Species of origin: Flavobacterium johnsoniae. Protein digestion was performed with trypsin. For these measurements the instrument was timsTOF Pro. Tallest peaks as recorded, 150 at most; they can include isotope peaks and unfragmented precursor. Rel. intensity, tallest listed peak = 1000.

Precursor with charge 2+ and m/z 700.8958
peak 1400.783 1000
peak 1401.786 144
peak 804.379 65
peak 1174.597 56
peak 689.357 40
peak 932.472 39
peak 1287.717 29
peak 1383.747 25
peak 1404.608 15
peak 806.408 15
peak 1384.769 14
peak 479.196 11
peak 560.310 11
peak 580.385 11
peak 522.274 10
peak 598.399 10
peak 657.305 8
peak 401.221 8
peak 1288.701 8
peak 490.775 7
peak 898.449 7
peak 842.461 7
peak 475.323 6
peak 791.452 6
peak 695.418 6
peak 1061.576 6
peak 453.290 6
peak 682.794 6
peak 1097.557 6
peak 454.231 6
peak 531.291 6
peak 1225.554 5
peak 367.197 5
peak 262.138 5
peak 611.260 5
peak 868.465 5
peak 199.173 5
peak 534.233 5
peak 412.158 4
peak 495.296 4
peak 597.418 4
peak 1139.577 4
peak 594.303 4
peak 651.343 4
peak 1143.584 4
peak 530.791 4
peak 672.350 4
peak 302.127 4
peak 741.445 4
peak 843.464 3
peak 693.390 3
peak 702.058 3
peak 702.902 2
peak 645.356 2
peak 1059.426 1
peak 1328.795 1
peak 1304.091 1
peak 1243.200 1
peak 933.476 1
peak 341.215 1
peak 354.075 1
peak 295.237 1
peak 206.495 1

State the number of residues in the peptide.
Number of residues: 12.

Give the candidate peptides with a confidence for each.
LLNKKDEGQSIR
ID confidence: 0.99

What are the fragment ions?
341.22 b3, 522.27 y9-NH3 2+, 530.79 y9 2+, 560.31 y5, 580.39 b5-NH3, 689.36 y6, 804.38 y7, 932.47 y8, 933.48 y8 isotope, 1174.60 y10, 1287.72 y11, 1400.78 p, 1401.79 p isotope

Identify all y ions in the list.
y5, y6, y7, y8, y9, y10 and y11.